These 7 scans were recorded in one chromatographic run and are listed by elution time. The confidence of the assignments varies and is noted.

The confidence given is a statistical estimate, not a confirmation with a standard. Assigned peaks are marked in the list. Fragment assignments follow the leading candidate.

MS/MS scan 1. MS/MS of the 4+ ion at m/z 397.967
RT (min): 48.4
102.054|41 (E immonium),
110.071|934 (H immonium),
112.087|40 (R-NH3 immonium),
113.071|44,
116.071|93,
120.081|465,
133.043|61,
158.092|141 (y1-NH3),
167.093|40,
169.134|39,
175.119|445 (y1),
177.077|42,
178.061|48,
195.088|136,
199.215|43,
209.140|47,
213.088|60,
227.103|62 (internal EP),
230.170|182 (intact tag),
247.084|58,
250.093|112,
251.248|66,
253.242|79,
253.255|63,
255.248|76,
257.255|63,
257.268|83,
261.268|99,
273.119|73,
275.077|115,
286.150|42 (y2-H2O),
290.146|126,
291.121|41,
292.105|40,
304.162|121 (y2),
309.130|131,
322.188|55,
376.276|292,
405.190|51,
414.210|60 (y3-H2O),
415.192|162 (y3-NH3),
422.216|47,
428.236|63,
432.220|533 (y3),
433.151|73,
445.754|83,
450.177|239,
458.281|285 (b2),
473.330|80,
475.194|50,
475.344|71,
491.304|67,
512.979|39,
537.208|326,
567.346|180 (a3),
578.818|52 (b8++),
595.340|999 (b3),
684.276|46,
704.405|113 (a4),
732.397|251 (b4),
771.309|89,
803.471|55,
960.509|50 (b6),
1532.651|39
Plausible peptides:
* (+229.16)-VEHHVEPVQER selected as M+1, confident, 99%

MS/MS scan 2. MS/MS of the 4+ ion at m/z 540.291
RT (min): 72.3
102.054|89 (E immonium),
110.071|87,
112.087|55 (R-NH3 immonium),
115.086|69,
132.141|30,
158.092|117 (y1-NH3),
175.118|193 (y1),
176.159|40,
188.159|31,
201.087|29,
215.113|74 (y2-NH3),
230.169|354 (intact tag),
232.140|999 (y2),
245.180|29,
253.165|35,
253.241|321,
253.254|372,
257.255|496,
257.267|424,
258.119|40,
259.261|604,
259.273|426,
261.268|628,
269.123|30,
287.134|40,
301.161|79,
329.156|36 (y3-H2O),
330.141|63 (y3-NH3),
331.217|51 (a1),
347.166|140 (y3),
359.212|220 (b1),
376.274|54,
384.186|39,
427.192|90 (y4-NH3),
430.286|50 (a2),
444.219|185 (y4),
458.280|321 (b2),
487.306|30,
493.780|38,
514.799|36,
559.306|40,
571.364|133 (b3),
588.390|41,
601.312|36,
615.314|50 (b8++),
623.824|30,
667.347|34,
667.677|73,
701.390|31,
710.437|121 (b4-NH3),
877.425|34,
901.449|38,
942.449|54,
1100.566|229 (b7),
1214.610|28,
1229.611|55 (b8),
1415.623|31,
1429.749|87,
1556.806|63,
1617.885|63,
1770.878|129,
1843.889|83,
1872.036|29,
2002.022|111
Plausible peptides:
* (+229.16)-EVLREEDEK(+229.16)QPN(+0.98)GR, confident, 99%

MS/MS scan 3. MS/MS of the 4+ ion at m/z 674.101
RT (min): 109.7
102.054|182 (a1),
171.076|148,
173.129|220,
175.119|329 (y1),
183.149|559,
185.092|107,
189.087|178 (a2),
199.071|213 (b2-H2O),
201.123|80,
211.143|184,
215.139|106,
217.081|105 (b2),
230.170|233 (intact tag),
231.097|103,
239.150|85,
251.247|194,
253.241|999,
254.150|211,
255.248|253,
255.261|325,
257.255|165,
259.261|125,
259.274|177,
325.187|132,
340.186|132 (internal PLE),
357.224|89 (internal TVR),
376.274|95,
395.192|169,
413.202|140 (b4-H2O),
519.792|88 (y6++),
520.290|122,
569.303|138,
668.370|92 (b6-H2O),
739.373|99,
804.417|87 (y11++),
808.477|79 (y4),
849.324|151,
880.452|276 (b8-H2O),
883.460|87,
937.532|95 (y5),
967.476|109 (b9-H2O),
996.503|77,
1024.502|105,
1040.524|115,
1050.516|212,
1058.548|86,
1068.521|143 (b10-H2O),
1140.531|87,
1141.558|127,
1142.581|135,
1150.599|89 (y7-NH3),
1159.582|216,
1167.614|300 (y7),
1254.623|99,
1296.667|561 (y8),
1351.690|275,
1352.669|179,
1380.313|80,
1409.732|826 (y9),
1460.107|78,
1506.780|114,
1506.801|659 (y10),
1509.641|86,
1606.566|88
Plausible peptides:
* ESLTVRPDSTTPLEETEEFK(+229.16)R, confident, 99%

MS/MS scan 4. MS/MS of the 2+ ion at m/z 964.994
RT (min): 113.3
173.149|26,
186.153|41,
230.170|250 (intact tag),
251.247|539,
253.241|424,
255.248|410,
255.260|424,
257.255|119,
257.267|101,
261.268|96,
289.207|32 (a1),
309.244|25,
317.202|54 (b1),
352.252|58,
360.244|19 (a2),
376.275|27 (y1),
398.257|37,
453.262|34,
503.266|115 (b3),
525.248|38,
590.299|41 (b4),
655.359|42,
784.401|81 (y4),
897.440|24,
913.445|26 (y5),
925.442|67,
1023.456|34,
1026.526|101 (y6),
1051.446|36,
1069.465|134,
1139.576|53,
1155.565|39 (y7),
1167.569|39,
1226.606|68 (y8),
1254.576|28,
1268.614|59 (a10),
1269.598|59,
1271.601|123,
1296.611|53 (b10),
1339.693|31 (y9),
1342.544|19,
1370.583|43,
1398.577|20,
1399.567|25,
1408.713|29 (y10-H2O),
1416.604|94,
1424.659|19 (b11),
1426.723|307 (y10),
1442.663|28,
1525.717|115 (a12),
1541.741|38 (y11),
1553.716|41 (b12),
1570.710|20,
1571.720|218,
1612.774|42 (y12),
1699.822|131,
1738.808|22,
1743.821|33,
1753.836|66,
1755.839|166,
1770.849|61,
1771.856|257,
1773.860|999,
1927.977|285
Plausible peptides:
* (+229.16)-SADSLAEIEEQEK(+229.16) + a sodium ion in place of a proton (+21.982 Da) (site open), probable, 90%

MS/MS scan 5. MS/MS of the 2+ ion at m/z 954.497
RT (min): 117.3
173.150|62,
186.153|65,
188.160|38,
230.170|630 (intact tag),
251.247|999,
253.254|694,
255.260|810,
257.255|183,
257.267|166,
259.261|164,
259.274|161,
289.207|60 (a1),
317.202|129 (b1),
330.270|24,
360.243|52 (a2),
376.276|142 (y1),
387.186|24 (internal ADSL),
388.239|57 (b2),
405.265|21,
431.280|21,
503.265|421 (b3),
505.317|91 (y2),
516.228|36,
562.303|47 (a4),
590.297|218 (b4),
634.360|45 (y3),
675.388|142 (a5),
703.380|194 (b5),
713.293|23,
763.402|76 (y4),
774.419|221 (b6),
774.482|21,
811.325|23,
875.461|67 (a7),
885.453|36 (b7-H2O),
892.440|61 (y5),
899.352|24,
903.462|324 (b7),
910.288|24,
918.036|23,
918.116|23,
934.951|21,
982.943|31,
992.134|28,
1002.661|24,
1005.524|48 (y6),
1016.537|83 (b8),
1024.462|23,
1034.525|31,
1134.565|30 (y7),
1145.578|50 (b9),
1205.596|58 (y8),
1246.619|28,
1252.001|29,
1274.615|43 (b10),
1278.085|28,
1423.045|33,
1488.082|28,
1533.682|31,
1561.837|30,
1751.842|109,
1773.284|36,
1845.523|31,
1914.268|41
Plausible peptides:
* (+229.16)-SADSLAEIEEQ(+0.98)EK(+229.16), confident, 99%

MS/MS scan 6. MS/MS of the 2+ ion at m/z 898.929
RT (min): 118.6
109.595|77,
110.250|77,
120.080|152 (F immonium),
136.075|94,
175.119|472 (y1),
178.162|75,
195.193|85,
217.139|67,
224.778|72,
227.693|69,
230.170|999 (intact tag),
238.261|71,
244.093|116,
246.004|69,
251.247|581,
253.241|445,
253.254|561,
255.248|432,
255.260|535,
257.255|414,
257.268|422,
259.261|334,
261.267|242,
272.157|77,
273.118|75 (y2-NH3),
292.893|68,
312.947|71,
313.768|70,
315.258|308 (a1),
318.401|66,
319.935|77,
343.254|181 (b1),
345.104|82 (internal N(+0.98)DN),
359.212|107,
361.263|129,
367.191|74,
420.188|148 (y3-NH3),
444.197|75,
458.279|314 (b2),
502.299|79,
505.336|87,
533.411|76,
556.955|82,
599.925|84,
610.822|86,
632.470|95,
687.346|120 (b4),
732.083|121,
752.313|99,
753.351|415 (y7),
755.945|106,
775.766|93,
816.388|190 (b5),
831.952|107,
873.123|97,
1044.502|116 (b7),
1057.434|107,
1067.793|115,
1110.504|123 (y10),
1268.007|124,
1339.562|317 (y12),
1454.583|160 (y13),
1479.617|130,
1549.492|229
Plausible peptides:
* (+229.16)-LN(+0.98)DNEIDASGTFDR, likely, 75%

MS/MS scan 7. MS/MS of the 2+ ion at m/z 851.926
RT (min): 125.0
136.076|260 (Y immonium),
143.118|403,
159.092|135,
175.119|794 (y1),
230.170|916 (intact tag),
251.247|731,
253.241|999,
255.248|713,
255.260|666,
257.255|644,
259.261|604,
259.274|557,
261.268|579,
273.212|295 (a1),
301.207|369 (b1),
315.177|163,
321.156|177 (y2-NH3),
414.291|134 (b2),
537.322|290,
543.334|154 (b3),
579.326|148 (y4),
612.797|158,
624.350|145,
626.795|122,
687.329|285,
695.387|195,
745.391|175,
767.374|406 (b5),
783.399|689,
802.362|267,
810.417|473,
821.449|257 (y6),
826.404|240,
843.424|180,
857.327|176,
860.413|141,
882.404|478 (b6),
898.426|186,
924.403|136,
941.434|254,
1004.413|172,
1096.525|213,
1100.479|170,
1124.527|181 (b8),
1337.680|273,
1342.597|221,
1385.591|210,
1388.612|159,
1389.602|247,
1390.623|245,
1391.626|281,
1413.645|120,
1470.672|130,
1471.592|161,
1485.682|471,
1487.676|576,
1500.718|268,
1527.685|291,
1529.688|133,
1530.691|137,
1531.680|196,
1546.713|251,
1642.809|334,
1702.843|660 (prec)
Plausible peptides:
* (+229.16)-ALESDDLEQIYR, carrying a sodium ion in place of a proton (+21.982 Da) at an undetermined site, probable, 90%

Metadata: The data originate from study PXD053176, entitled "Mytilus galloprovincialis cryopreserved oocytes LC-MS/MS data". Taxonomy: Mytilus galloprovincialis. Conditions of this sample: material: oocytes; multiplexed conditions: seawater control, DMSO 1.5 M, ethylene glycol 1.5 M, each cryoprotectant with flash freezing or monitored slow freezing; fraction: 1. Cleavage enzyme: trypsin. Recorded on LTQ Orbitrap Elite.